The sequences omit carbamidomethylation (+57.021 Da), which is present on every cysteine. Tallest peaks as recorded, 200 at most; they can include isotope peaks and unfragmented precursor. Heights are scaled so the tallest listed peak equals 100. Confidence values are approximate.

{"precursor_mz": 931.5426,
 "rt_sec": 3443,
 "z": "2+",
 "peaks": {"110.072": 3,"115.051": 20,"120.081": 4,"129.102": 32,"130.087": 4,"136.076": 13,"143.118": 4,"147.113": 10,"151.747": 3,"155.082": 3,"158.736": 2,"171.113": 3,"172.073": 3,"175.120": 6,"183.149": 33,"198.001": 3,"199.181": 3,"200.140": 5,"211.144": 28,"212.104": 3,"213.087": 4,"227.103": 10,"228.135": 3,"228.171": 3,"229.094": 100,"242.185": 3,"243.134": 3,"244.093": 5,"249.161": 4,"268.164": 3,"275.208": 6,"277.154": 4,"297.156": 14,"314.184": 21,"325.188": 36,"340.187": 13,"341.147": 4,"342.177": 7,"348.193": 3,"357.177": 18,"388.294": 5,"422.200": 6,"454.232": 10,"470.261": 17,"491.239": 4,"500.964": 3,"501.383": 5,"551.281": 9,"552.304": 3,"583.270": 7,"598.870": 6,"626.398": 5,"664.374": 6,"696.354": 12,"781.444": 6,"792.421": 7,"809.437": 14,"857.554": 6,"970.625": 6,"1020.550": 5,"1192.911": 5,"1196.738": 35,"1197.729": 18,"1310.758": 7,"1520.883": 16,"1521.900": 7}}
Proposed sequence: GGNLPLNPEINELLIKK (near certain)
Mods: none
Elemental formula: C84H144N22O25
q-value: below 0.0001
Source protein: pyridoxal kinase (HMPREF9195_00543, A0AA87THB8)
Location: 112-128
Peak assignments: 115.051 (b2) | 129.102 (y1-H2O) | 130.087 (y1-NH3) | 147.113 (y1) | 229.094 (b3) | 275.208 (y2) | 314.184 (a4) | 325.188 (NLP internal) | 340.187 (PEI internal) | 341.147 (NPE internal) | 342.177 (b4) | 357.177 (EIN internal) | 388.294 (y3) | 422.200 (b5-NH3) | 454.232 (LNPE internal) | 470.261 (INEL internal) | 501.383 (y4) | 551.281 (PLNPE internal) | 552.304 (b6) | 598.870 (y10++) | 664.374 (PLNPEI internal) | 696.354 (PEINEL internal) | 857.554 (y7) | 970.625 (y8) | 1196.738 (y10) | 1310.758 (y11) | 1520.883 (y13)

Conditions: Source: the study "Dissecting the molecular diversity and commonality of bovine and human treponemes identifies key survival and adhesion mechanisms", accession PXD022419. The sample: material: cell pellet. The protein sample was treated with trypsin for digestion. The instrument was Q Exactive.